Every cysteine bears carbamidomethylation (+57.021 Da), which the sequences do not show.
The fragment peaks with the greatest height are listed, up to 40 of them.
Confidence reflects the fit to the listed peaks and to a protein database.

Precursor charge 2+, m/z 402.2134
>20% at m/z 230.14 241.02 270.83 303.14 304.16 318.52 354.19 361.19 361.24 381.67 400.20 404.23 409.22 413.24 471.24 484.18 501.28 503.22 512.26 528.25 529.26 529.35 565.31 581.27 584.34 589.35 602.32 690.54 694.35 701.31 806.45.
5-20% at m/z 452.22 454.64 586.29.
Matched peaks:
303.14,y2+ +FH
400.20,y3+ +P
471.24,y4+ +A
528.25,y5+ +G
404.23,b4+
501.28,b5+ +P
Best match: FKGAPFH
Est. probability: 0.95
Calculated monoisotopic mass: 802.4126 Da
Matched intensity: 21%
Cleavages seen: 4 of 6
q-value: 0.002
Species: Caulobacter vibrioides
Neutral mass: 802.412 Da
Cleavage: one end was not made by the enzyme
Stretches of unproven order: F1-K2, F6-H7

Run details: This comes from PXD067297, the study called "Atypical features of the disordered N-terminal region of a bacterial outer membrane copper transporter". Biological source: Caulobacter vibrioides NA1000. Sample conditions: strain: NA1000; medium: PYE. Digestion of the proteins employed trypsin. Acquired on timsTOF Pro.